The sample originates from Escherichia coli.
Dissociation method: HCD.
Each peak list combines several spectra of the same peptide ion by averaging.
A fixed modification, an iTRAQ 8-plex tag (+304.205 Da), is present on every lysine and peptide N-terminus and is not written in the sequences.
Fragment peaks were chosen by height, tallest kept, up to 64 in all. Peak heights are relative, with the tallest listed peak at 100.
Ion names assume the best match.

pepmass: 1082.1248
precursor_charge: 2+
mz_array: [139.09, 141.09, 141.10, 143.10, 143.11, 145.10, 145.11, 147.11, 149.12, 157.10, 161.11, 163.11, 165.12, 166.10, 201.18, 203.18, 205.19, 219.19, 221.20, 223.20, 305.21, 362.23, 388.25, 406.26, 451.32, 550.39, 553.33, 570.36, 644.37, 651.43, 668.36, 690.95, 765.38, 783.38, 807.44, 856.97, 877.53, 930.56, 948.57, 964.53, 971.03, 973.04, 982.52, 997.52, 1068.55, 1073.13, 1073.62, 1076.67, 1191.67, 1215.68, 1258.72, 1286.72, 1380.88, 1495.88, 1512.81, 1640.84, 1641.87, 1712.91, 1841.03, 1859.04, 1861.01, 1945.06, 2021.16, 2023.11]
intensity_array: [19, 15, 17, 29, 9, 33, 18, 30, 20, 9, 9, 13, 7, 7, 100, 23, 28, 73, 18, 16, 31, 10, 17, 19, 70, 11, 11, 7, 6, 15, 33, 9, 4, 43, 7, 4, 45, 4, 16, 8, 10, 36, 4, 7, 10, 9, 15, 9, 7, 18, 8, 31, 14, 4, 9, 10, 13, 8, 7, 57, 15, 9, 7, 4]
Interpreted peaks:
ion	m/z
cleaved tag	305.21
b_1	406.26
y_1	451.32
y_2	550.39
b_2	553.33
y_3	651.43
b_3	668.36
y_7(2+)	690.95
b_4-18	765.38
b_4	783.38
b_9(2+)	807.44
b_10(2+)	856.97
y_5	877.53
y_6-18	930.56
y_6	948.57
parent-18(2+)	1073.13
parent-17(2+)	1073.62
b_5	1215.68
a_6	1258.72
b_6	1286.72
y_7	1380.88
y_8	1495.88
b_8	1512.81
b_10	1712.91
Proposed sequence: TFDDKAPETVK
Assignment confidence: secure
Mods: only the fixed ones; Chemical formula: C76[13C]21H159N22[15N]3O29; Protein's organism: Escherichia coli